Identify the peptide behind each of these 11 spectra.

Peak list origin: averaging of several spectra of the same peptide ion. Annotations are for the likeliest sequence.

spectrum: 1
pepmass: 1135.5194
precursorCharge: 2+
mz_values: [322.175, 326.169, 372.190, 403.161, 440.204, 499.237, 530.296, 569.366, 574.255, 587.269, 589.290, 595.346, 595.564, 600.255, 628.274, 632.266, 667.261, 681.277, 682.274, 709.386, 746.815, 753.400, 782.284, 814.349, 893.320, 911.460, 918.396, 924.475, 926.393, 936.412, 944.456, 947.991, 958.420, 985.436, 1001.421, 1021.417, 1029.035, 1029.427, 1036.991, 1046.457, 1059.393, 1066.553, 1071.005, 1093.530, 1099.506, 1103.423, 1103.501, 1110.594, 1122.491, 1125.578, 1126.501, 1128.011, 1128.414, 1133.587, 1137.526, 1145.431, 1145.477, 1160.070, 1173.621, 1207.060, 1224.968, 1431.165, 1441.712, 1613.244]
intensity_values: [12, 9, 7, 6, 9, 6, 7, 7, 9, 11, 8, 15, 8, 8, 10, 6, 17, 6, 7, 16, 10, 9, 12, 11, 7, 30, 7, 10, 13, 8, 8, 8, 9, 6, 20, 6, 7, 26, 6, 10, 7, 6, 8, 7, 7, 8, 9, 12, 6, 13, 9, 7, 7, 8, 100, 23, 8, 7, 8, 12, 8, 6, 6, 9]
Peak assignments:
667.261: y6+
782.284: y7+ +D
1145.431: y10+ +SFE
1029.427: y20++
709.386: b8+
911.460: b10+ +AM
1125.578: b12+ +TL
893.320: y8-H2O+
1128.414: y10-NH3+
1126.501: p-H2O++
440.204: int. PGGLD
Interpretation: VLGPGGLDAMTLSFEDC[Carbamidomethyl]ADSSK (90%)

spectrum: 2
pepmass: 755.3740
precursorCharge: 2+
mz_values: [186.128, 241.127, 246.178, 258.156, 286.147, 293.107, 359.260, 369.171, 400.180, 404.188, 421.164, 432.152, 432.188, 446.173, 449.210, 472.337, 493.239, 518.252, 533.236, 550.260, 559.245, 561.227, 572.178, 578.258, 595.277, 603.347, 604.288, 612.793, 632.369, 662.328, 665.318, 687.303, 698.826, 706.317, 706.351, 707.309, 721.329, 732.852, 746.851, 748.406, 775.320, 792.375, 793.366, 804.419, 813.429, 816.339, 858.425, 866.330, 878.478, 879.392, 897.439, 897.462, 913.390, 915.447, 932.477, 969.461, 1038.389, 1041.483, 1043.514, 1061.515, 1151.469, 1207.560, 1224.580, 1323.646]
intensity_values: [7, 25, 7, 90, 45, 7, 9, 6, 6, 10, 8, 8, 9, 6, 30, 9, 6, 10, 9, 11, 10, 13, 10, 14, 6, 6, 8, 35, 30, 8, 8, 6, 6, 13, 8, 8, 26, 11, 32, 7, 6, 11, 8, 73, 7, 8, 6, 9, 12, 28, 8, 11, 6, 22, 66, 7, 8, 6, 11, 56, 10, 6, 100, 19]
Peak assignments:
246.178: y2+ +VK
359.260: y3+ +I
472.337: y4+ +L
632.369: y5+ +C[Carbamidomethyl]
804.419: y7+ +GD
932.477: y8+ +Q
1061.515: y9+ +E
1224.580: y10+ +Y
612.793: y10++
1323.646: y11+ +V
662.328: y11++
286.147: b2+ +WV
449.210: b3+ +Y
578.258: b4+ +E
706.317: b5+ +Q
1038.389: b8+ +GDC[Carbamidomethyl]
1151.469: b9+ +L
915.447: y8-NH3+
1043.514: y9-H2O+
1207.560: y10-NH3+
604.288: y10-NH3++
258.156: a2+
550.260: a4+
746.851: p-NH3++
293.107: int. YE
421.164: int. YEQ
707.309: b5+ isotope
Interpretation: WVYEQGDC[Carbamidomethyl]LIVK (99%)

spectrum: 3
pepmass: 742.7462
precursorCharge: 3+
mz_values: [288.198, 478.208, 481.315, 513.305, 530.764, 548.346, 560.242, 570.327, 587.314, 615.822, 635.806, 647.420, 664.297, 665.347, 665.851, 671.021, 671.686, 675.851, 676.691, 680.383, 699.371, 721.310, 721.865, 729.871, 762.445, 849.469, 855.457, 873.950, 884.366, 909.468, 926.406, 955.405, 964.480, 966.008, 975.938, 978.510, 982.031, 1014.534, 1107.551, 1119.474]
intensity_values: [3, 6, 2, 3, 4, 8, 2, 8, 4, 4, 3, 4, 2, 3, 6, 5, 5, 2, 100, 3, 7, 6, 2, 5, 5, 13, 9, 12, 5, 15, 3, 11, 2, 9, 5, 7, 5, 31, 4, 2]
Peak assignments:
288.198: y2+ +LR
513.305: y4+ +PQ
570.327: y5+ +G
699.371: y6+ +E
855.457: y8+ +GV
873.950: y16++
909.468: y17++ +A
966.008: y18++ +L
1014.534: y19++ +P
676.691: y19+++
Interpretation: VVPLAGDIIHENLGVEGPQLR (90%)

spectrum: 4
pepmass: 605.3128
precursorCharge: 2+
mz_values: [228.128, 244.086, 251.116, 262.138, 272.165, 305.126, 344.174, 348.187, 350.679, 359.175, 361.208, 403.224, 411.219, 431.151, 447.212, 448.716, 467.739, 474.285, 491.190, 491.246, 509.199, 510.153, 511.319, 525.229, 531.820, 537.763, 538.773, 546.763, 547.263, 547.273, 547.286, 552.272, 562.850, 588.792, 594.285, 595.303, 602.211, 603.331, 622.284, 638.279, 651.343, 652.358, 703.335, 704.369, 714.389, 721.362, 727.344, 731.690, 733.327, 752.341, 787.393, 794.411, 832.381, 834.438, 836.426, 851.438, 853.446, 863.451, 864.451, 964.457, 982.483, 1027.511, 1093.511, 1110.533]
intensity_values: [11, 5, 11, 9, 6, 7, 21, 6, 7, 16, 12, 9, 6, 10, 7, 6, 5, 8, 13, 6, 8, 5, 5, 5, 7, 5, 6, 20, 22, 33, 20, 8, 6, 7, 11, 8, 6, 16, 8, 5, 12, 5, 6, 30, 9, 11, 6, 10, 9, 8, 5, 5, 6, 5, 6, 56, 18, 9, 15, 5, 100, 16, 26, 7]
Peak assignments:
262.138: y2+ +DK
361.208: y3+ +V
474.285: y4+ +L
603.331: y5+ +E
704.369: y6+ +T
851.438: y7+ +F
982.483: y8+ +M
1110.533: y9+ +Q
228.128: b2+ +VQ
359.175: b3+ +M
344.174: y3-NH3+
964.457: y8-H2O+
1093.511: y9-NH3+
546.763: y9-H2O++
547.263: y9-NH3++
832.381: b7-NH3+
491.246: int. FTEL
509.199: int. MFTE
Interpretation: VQMFTELVDK (99%)

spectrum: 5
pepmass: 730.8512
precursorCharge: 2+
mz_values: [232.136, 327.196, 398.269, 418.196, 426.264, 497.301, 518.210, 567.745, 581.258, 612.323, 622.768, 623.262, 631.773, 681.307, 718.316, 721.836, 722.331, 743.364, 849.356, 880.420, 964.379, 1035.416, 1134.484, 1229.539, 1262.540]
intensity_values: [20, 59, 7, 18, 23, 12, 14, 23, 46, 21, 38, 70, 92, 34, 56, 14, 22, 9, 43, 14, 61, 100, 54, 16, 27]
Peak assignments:
232.136: y2+ +GR
418.196: y4+ +AD
581.258: y5+ +Y
718.316: y6+ +H
849.356: y7+ +M
964.379: y8+ +D
1035.416: y9+ +A
518.210: y9++
1134.484: y10+ +V
567.745: y10++
1262.540: y11+ +Q
631.773: y11++
681.307: y12++ +V
327.196: b3+ +VVQ
426.264: b4+ +V
497.301: b5+ +A
612.323: b6+ +D
743.364: b7+ +M
880.420: b8+ +H
1229.539: b11+ +YAD
622.768: y11-H2O++
623.262: y11-NH3++
398.269: a4+
721.836: p-H2O++
722.331: p-NH3++
Interpretation: VVQVADMHYADGR (99%)

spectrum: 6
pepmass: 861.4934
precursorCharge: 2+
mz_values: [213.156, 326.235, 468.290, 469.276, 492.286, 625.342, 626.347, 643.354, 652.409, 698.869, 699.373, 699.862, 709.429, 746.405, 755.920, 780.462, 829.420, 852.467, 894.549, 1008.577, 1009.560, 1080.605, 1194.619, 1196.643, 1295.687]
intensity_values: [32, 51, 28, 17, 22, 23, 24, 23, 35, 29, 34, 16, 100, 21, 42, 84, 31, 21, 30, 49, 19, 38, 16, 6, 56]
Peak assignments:
468.290: y4+
652.409: y6+ +AL
709.429: y7+ +G
780.462: y8+ +A
1008.577: y10+ +DL
1194.619: y12+ +DA
1295.687: y13+ +T
698.869: y14++ +T
213.156: b2+ +VL
326.235: b3+ +L
643.354: b6+ +TTD
829.420: b8+ +AD
746.405: y15-H2O++
625.342: b6-H2O+
852.467: p-H2O++
699.373: y14++ isotope
Interpretation: VLLTTDADLAGALLHAK (99%)

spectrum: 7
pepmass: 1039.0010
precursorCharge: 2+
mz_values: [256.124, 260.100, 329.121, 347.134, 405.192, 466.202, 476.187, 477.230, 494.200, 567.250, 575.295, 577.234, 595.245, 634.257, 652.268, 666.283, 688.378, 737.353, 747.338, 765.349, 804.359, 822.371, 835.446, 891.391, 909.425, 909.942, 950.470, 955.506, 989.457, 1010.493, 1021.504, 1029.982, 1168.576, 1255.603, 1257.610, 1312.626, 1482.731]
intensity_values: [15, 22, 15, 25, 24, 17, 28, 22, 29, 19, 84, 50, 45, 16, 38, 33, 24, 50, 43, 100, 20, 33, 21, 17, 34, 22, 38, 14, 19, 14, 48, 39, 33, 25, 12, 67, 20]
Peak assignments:
405.192: y3+ +EEK
575.295: y5+ +VA
688.378: y6+ +I
835.446: y7+ +F
950.470: y8+ +D
1021.504: y9+ +A
1168.576: y10+ +F
1255.603: y11+ +S
1312.626: y12+ +G
1482.731: y14+ +GL
989.457: y18++
260.100: b2+ +VC[Carbamidomethyl]
347.134: b3+ +S
494.200: b4+ +F
595.245: b5+ +T
652.268: b6+ +G
765.349: b7+ +L
822.371: b8+ +G
329.121: b3-H2O+
476.187: b4-H2O+
577.234: b5-H2O+
634.257: b6-H2O+
747.338: b7-H2O+
804.359: b8-H2O+
891.391: b9-H2O+
466.202: a4+
567.250: a5+
737.353: a7+
1029.982: p-H2O++
Interpretation: VC[Carbamidomethyl]SFTGLGSFADFIVAEEK (99%)

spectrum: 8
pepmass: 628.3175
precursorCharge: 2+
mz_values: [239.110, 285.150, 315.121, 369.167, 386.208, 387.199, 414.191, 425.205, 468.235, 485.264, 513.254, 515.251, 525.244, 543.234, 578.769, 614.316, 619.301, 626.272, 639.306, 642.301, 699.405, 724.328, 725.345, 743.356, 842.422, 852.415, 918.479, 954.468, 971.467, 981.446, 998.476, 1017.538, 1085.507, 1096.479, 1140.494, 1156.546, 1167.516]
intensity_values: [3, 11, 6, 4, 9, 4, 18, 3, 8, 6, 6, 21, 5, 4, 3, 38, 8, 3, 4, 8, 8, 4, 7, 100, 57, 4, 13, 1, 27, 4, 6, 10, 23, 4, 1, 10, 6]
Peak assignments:
386.208: y3+ +NPR
515.251: y4+ +E
614.316: y5+ +V
743.356: y6+ +E
842.422: y7+ +V
971.467: y8+ +E
1085.507: y9+ +N
1156.546: y10+ +A
578.769: y10++
285.150: b3+ +VAN
414.191: b4+ +E
513.254: b5+ +V
642.301: b6+ +E
725.345: y6-H2O+
724.328: b7-NH3+
485.264: a5+
619.301: p-H2O++
315.121: int. ANE
Interpretation: VANEVEVENPR (99%)

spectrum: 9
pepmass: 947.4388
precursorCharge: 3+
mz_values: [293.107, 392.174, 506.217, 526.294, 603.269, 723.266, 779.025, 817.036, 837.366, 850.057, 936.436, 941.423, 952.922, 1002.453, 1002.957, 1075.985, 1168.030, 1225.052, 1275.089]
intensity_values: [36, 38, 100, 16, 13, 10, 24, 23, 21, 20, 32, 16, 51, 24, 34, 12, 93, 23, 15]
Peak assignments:
723.266: y6+
952.922: y17++
1002.453: y18++ +V
1075.985: y19++ +F
1225.052: y22++ +NPS
817.036: y22+++
850.057: y23+++ +V
293.107: b2+ +YE
392.174: b3+ +V
506.217: b4+ +N
603.269: b5+ +P
837.366: b7+ +SF
936.436: b8+ +V
1168.030: b21++
941.423: p-H2O+++
1002.957: y18++ isotope
Interpretation: YEVNPSFVPMLESAGLHFVGC[Carbamidomethyl]DESR (90%)

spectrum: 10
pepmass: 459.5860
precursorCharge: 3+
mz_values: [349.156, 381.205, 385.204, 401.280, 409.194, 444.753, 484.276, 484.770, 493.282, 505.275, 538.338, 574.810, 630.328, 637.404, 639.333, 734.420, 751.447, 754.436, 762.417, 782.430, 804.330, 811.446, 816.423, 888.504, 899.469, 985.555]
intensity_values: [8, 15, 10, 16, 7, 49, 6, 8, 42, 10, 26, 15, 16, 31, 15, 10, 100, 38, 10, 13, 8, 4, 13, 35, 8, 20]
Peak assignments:
401.280: y3+ +LIR
538.338: y4+ +H
637.404: y5+ +V
751.447: y6+ +N
888.504: y7+ +H
444.753: y7++
985.555: y8+ +P
493.282: y8++
574.810: y9++ +Y
639.333: y10++ +E
734.420: y6-NH3+
484.770: y8-NH3++
630.328: y10-H2O++
349.156: int. PHN
Interpretation: VEYPHNVHLIR (99%)

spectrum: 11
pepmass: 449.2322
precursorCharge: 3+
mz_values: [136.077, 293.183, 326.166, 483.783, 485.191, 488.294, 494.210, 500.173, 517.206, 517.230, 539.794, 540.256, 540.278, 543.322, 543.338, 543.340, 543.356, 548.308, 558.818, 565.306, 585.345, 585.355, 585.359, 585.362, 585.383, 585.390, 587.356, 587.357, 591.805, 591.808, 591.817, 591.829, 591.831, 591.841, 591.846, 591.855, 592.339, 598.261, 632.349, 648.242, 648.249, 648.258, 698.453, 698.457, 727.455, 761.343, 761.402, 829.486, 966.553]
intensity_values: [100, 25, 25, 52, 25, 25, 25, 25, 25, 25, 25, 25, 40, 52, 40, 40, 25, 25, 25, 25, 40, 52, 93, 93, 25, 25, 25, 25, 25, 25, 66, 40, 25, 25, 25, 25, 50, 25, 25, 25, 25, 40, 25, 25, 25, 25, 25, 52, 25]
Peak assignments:
488.294: y4+
585.362: y5+ +P
293.183: y5++
698.453: y6+ +L
829.486: y7+ +M
966.553: y8+ +H
483.783: y8++
548.308: y9++ +E
591.817: y10++ +S
517.206: b4+
648.242: b5+ +M
761.343: b6+ +L
494.210: b8++ +PE
539.794: y9-NH3++
485.191: b8-H2O++
136.077: imm Y
Interpretation: YSEHMLPEIVK (99%)

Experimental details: Material from Zea mays was analysed. Peptides were fragmented with CID.